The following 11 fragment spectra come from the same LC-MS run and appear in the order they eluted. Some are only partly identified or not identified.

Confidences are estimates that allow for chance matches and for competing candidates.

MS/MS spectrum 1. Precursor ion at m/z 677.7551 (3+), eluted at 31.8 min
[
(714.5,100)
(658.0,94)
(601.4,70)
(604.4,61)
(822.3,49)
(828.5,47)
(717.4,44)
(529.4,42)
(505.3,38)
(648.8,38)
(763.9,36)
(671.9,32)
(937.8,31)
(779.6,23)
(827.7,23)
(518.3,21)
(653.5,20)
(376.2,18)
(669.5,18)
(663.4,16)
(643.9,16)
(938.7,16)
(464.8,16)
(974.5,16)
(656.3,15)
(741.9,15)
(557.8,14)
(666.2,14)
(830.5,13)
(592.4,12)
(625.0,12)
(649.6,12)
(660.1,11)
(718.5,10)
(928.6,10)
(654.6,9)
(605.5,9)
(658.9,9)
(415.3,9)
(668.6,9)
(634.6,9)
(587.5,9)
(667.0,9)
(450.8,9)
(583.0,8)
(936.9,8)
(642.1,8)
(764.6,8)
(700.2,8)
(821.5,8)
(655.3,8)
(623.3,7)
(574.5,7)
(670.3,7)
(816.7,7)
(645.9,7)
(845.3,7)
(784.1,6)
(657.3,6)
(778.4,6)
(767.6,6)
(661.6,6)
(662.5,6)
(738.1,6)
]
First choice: (+229.16)-K(+229.16)NAGVEGSLIVEK(+229.16), probability 99%
Ion assignments:
714.5 b10++
658.0 b9++
601.4 b8++
604.4 y3+
828.5 b12++
717.4 y4+
529.4 b6++
505.3 y2+
648.8 b9-H2O++
763.9 b11++
671.9 p-H2O+++
376.2 y1+
464.8 b5++
974.5 y7+
557.8 b7++
666.2 y11++
830.5 y5+
592.4 b8-H2O++
718.5 y4+ iso1
928.6 b5+
605.5 y3+ iso1
415.3 b4++

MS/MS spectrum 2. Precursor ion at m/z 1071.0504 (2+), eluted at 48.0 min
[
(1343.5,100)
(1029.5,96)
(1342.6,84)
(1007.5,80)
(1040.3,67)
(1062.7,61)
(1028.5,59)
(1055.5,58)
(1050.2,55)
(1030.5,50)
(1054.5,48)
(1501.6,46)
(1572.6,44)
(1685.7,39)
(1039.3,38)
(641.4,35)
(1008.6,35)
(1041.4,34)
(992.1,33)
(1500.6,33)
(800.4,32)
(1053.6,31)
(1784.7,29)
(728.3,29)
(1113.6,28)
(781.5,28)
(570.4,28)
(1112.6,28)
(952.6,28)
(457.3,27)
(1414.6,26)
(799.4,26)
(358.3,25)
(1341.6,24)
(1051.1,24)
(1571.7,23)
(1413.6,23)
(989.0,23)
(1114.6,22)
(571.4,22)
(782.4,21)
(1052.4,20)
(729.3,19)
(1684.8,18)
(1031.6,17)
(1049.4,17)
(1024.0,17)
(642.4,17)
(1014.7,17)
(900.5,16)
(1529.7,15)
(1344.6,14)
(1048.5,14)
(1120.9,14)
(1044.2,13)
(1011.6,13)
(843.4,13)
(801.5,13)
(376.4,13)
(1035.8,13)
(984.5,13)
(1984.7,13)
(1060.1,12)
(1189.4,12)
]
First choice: (+229.16)-QVLASAPTDNN(+0.98)LC(+125.05)HFR, probability 70% / (+229.16)-QVLASAPTDNNLC(+125.05)HFR isolated at M+1, probability 15% / another sequence or form, probability 15%
Ion assignments (first sequence):
1029.5 y7+
1342.6 y10+
1030.5 y7+ iso1
641.4 b4+
1500.6 y12+
800.4 y5+
728.3 b5+
781.5 b6-H2O+
570.4 b3+
1112.6 b9+
457.3 b2+
799.4 b6+
358.3 b1+
1341.6 b11+
1571.7 y13+
1413.6 y11+
1684.8 y14+
642.4 b4+ iso1
801.5 y5+ iso1

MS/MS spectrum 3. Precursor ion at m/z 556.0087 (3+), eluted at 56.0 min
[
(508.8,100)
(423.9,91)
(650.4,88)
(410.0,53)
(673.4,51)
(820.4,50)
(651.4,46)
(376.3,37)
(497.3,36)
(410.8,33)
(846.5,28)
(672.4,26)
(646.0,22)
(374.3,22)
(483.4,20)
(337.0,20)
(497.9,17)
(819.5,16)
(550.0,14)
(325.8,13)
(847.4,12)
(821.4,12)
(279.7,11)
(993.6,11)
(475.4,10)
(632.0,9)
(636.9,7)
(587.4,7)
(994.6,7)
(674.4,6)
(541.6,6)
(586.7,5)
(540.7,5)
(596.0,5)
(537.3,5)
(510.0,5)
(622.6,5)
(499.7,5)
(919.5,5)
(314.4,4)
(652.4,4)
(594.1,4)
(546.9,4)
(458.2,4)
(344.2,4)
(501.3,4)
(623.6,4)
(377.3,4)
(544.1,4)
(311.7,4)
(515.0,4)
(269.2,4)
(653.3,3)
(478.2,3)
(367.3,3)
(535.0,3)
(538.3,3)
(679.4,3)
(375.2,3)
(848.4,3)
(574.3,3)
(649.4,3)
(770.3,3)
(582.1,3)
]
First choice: (+229.16)-HLGLPVFN(-17.03)TVK(+229.16), probability 70% / another sequence or form, probability 30%
Ion assignments:
508.8 y7++
423.9 b6++
650.4 b4+ or y10++
673.4 y4+
820.4 y5+
376.3 y1+
497.3 b7++
846.5 b6+
646.0 b10++
374.3 b5++
550.0 p-H2O+++
325.8 b4++
847.4 b6+ iso1
821.4 y5+ iso1
993.6 b7+
475.4 y2+
994.6 b7+ iso1
674.4 y4+ iso1
537.3 b3+
919.5 y6+
377.3 y1+ iso1
269.2 b3++
367.3 b1+

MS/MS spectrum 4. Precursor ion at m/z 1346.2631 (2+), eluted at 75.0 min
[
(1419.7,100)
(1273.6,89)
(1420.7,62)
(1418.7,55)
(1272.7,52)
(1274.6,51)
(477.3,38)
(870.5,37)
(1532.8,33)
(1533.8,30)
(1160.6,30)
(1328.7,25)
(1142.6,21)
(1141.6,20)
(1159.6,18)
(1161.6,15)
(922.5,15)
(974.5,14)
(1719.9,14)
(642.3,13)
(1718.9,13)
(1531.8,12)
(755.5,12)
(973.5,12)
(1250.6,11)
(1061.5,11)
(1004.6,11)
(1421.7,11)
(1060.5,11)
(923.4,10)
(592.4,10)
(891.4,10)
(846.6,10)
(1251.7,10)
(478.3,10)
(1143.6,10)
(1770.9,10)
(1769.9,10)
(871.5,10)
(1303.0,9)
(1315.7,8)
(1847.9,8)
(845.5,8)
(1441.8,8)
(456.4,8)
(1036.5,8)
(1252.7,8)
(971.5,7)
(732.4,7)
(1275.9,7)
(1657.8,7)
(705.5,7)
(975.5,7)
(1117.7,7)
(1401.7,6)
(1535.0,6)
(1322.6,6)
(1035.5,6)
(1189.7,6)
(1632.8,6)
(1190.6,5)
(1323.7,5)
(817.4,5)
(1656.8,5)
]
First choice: (+229.16)-TVTSGGIQSVLPASQLGSSVDTK(+229.16) isolated at M+1, probability 50% / (+229.16)-TVTSGGIQSVLPASQ(+0.98)LGSSVDTK(+229.16), probability 40%
Ion assignments (first sequence):
1418.7 y12+
1272.7 b11+
477.3 y2+
1142.6 b10-NH3+
1141.6 b10-H2O+
1159.6 b10+
922.5 y7+
1531.8 y13+
973.5 b8+
1250.6 y10+
1060.5 b9+
923.4 y7+ iso1
592.4 y3+
1251.7 y10+ iso1
478.3 y2+ iso1
1143.6 b10-NH3+ iso1
845.5 b7+
732.4 b6+
1401.7 y12-NH3+
1035.5 y8+
817.4 a7+

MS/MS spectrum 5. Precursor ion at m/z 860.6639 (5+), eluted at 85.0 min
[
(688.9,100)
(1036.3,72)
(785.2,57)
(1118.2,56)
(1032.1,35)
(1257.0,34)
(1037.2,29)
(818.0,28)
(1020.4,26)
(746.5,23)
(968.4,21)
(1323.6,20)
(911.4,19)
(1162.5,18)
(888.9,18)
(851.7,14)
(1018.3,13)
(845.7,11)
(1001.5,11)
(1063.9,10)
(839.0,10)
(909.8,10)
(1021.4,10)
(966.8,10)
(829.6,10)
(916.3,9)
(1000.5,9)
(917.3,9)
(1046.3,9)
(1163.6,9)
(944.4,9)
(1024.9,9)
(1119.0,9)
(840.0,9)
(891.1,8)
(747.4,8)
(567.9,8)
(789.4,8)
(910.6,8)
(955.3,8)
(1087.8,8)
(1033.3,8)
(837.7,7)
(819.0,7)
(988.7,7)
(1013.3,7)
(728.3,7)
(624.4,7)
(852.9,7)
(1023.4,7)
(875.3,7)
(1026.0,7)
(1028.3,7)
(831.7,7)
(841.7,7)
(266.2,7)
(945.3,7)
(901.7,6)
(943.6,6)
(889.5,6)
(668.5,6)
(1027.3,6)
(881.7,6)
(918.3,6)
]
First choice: (+229.16)-ANLEAFTADK(+229.16)DIAITSDK(+229.16)PAAAVGMAGSFTDAERR isolated at M+1, probability 90%
Ion assignments:
688.9 y18+++
1118.2 b17++
1032.1 y18++
1257.0 b31+++
818.0 b11++
1020.4 y9-H2O+ or b24+++
968.4 b22+++
1323.6 b33+++ or y24-H2O++
1162.5 b9+
888.9 y24+++
1001.5 b23+++
966.8 b14++
1046.3 y26+++
1163.6 b9+ iso1
728.3 b5+
875.3 b6+
266.2 y4++

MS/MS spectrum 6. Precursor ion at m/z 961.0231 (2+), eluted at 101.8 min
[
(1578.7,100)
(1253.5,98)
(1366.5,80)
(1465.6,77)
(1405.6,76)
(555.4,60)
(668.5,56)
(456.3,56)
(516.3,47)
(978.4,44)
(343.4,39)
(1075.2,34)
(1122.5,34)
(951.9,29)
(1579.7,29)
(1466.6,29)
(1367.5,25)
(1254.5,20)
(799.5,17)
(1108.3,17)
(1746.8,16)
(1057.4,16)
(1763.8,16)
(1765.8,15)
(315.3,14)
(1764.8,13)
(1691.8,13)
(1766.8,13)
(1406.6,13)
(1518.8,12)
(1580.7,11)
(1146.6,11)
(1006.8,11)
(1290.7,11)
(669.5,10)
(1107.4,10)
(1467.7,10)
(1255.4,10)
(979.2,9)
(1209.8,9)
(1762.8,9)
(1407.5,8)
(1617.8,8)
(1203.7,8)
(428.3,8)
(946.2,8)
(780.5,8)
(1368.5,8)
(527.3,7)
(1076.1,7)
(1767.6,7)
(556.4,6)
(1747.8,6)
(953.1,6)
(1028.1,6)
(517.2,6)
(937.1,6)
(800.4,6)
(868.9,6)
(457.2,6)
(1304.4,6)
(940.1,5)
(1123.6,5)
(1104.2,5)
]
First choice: (+229.16)-IIVIMD(-18.01)SYGSDLVER, probability 55% / (+229.16)-IIVIMDS(-18.01)YGSDLVER, probability 30% / another sequence or form, probability 15%
Ion assignments (first sequence):
1578.7 y14+
1253.5 y11+
1366.5 y12+
1465.6 y13+
1405.6 b11+
555.4 b3+
668.5 b4+
456.3 b2+
516.3 y4+
343.4 b1+
1122.5 y10+
951.9 p-H2O++
1579.7 y14+ iso1
1466.6 y13+ iso1
1367.5 y12+ iso1
1254.5 y11+ iso1
799.5 b5+
1746.8 b14+
315.3 a1+
1406.6 b11+ iso1
1518.8 b12+
1146.6 b8+
1290.7 b10+
669.5 b4+ iso1
1617.8 b13+
1203.7 b9+
428.3 a2+
527.3 a3+
556.4 b3+ iso1
1747.8 b14+ iso1
517.2 y4+ iso1
800.4 b5+ iso1
457.2 b2+ iso1
1123.6 y10+ iso1

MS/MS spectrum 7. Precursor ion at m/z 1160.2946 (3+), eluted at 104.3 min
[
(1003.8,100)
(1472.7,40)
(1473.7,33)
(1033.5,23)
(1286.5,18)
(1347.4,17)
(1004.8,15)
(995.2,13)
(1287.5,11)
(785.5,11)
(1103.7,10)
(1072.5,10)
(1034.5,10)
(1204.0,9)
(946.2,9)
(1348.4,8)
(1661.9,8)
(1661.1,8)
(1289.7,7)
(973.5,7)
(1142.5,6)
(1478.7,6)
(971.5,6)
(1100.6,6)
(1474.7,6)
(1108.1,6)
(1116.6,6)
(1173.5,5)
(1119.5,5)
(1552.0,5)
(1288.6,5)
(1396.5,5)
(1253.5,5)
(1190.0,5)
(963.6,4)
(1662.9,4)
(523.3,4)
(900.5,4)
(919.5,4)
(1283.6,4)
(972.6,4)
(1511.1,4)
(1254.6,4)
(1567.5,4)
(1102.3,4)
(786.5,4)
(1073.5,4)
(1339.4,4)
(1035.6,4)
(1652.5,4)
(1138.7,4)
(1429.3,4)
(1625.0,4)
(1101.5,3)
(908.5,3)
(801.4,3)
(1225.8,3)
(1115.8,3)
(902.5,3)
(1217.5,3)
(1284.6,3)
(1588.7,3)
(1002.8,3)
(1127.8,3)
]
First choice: (+229.16)-DLTQNTAVSINFK(+229.16)DPQFAEDYVFK(+229.16) isolated at M+1, probability 80% / (+229.16)-DLTQNTAVSINFK(+229.16)DPQ(+0.98)FAEDYVFK(+229.16), probability 5% / another sequence or form, probability 15%
Ion assignments (first sequence):
1003.8 b14++
1472.7 y10+
1473.7 y10+ iso1
1347.4 b20++
785.5 y4+
1103.7 y14++
1072.5 b8+
1204.0 y16++
946.2 b13++
1289.7 b19++
973.5 b7+
1142.5 b9-NH3+
1100.6 y7+
1552.0 b23++
1396.5 y20++
523.3 y2+
900.5 y5+
1567.5 y23++
786.5 y4+ iso1
1073.5 b8+ iso1
1339.4 y19++
1101.5 y7+ iso1
801.4 b5+
902.5 b6+

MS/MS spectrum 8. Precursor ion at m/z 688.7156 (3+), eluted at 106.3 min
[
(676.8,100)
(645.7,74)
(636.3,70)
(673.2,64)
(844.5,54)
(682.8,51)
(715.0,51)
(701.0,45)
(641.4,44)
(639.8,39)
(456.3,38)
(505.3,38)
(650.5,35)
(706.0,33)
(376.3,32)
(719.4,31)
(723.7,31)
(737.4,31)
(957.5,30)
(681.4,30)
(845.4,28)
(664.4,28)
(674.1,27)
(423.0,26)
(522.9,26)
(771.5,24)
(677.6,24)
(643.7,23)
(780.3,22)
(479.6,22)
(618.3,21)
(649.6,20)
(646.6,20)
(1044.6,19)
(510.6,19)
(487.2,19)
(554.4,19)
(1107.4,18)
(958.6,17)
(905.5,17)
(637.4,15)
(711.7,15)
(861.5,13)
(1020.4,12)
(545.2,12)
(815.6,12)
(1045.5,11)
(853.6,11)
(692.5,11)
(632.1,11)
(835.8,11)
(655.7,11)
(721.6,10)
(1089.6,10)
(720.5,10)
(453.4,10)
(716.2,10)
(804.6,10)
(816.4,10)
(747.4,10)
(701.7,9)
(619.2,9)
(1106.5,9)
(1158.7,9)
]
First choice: (+229.16)-ILPQYLSN(-17.03)WTMEK(+229.16), probability 70% / another sequence or form, probability 30%
Ion assignments:
636.3 y3+
844.5 b5+
682.8 p-H2O+++
715.0 b10++
456.3 b2+
505.3 y2+
706.0 b10-H2O++
376.3 y1+
737.4 y4+
957.5 b6+
681.4 b4+
845.4 b5+ iso1
664.4 b9++ or b4-NH3+
522.9 b7++
771.5 b11-H2O++
479.6 b6++
1044.6 b7+
554.4 y7++
958.6 b6+ iso1
905.5 y5-H2O+
637.4 y3+ iso1
861.5 y12++
1020.4 y6+
1045.5 b7+ iso1
692.5 y9++

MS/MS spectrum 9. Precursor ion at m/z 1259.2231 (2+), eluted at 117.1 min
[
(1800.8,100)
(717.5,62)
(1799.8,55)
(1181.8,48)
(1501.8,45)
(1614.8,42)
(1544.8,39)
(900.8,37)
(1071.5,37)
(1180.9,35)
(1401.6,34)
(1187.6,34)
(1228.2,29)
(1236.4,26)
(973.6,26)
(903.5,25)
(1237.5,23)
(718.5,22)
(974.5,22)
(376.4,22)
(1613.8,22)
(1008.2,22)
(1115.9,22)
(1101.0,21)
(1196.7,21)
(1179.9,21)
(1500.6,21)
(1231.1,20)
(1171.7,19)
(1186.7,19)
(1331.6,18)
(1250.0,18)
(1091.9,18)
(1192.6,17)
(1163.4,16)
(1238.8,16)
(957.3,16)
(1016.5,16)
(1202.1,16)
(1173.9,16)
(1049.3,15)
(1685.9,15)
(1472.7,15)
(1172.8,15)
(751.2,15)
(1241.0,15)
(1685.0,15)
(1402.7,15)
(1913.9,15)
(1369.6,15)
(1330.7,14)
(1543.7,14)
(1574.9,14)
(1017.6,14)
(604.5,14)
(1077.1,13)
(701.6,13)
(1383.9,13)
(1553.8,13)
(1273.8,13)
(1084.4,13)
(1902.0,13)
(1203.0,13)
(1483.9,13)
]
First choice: (+229.16)-SGELK(+229.16)C(+125.05)EAVIADILDK(+229.16) isolated at M+1, probability 99%
Ion assignments:
717.5 y4+
1799.8 b12+
900.8 b12++
1401.6 b8+
973.6 b5+
903.5 y6+
718.5 y4+ iso1
376.4 y1+
1613.8 b10+
1115.9 y8+
1500.6 b9+
1186.7 y9+
1250.0 p-H2O++
957.3 b13++
1016.5 y7+
1685.9 b11+ iso1
751.2 b9++
1685.0 b11+
1402.7 b8+ iso1
1330.7 b7+
1543.7 y11+
604.5 y3+
701.6 b8++
1383.9 b8-H2O+
1483.9 b9-NH3+

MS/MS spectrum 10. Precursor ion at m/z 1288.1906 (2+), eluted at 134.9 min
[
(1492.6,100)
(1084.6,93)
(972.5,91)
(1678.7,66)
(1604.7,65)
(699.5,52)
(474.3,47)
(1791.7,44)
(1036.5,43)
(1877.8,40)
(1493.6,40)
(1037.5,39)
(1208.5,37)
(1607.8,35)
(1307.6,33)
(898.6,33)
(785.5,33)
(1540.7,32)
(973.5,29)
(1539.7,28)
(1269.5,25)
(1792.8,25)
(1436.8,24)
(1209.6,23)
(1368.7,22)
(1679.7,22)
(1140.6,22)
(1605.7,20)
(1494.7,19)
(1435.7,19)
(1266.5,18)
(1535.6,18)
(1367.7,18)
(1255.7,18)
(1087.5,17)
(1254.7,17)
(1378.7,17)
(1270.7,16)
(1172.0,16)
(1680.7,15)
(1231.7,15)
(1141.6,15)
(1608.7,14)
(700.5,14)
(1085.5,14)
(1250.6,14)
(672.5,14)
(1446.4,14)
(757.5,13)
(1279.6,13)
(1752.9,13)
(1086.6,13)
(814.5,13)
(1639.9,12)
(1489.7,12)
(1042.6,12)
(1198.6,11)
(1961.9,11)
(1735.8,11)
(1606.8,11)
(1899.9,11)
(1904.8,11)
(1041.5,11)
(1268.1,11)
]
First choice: (+229.16)-QLSGPESIVNIGDVLFTGTADGR, probability 60% / another sequence or form, probability 40%
Ion assignments:
1036.5 y10+
1208.5 y12+
1540.7 b13+ iso1
1539.7 b13+
1209.6 y12+ iso1
1140.6 b9+
1435.7 y14+
1367.7 b11+
1254.7 b10+
1141.6 b9+ iso1
1041.5 b8+

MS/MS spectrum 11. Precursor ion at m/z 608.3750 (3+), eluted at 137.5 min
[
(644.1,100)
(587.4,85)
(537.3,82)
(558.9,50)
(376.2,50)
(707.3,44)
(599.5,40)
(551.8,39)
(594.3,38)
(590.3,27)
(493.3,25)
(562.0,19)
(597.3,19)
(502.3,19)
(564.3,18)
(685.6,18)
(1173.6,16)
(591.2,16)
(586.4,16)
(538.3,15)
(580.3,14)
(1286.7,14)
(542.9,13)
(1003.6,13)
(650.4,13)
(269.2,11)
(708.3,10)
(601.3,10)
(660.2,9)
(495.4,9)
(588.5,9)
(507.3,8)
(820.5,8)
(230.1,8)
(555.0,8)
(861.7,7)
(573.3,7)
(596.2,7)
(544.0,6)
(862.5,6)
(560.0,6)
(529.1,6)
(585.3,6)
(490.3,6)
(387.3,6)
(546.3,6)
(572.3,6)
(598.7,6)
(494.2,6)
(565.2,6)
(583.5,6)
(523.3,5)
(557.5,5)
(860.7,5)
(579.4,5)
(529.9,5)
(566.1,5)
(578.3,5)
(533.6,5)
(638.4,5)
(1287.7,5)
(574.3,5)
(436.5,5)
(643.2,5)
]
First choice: (+229.16)-LLGQ(+0.98)FTLIGIPPAPR, probability 75% / another sequence or form, probability 25%
Ion assignments:
644.1 b10++
587.4 b9++
537.3 y5+
558.9 b8++
707.3 y7+
493.3 b7-H2O++
502.3 b7++
1173.6 b9+
538.3 y5+ iso1
1286.7 b10+
1003.6 b7+
650.4 y6+
269.2 y5++
708.3 y7+ iso1
495.4 b3-H2O+
820.5 y8+
1287.7 b10+ iso1

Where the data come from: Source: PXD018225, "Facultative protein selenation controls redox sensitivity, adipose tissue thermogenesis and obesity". Sample from Mus musculus. The study developed a mass spectrometric method to detect selenium incorporated into proteins in place of sulfur, focusing on thermogenic adipose tissue in mice. It examined facultative selenocysteine incorporation at cysteine sites such as UCP1 C253 and the effect of dietary selenium supplementation. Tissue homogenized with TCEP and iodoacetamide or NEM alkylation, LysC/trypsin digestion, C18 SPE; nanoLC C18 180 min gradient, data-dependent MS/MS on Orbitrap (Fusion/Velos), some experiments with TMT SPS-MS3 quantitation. Enzymatic digestion was performed using trypsin. MS instrument: LTQ Orbitrap Velos | fragmentation: CID. The fragment scans are low resolution (about ±0.5 m/z).